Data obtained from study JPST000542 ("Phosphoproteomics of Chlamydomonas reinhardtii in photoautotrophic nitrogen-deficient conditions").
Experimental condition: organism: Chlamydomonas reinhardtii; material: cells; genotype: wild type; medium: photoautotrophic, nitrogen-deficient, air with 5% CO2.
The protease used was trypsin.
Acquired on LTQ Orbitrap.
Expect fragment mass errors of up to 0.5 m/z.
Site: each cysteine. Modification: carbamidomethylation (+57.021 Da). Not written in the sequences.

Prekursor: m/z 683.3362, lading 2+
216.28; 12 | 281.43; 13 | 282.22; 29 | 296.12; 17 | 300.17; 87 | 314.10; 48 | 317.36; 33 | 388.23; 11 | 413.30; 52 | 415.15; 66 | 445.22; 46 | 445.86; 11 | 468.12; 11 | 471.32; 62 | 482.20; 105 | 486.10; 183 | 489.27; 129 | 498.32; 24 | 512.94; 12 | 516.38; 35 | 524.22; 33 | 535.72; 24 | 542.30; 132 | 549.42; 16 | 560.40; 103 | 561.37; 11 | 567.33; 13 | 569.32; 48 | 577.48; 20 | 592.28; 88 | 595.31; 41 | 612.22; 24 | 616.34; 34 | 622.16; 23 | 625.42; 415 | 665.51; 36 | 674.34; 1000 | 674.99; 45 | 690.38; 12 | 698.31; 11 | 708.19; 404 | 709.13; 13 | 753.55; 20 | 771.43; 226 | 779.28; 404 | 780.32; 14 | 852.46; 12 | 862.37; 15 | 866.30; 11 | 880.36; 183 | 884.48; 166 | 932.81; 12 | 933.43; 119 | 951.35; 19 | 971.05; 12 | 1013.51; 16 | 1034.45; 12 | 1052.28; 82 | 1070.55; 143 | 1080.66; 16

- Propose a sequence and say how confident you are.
  (-17.03)-QAIGELLATATS(+79.97)K [very likely]; or (-17.03)-QAIGELLATAT(+79.97)SK [long shot]
The doubt is over which residue is modified.

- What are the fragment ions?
  314.10  y2+
317.36  y3-H3PO4+
388.23  y4-H3PO4+
415.15  y3+
482.20  b5+
486.10  y4+
489.27  y5-H3PO4+
498.32  y9-H2O++
535.72  y10++
560.40  y6-H3PO4+
561.37  y6-H3PO4+ iso1
569.32  y5-H2O+
592.28  y11++
595.31  b6+
674.34  p-H2O++
708.19  b7+
709.13  b7+ iso1
771.43  y7+
779.28  b8+
780.32  b8+ iso1
880.36  b9+
884.48  y8+
933.43  b10-H2O+
1070.55  y10+

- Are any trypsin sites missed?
  No missed sites.

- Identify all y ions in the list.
  y2, y3, y4, y7, y8, y10 and y11.

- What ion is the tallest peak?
  That peak, m/z 674.34, is p-H2O++: the whole peptide after loss of water.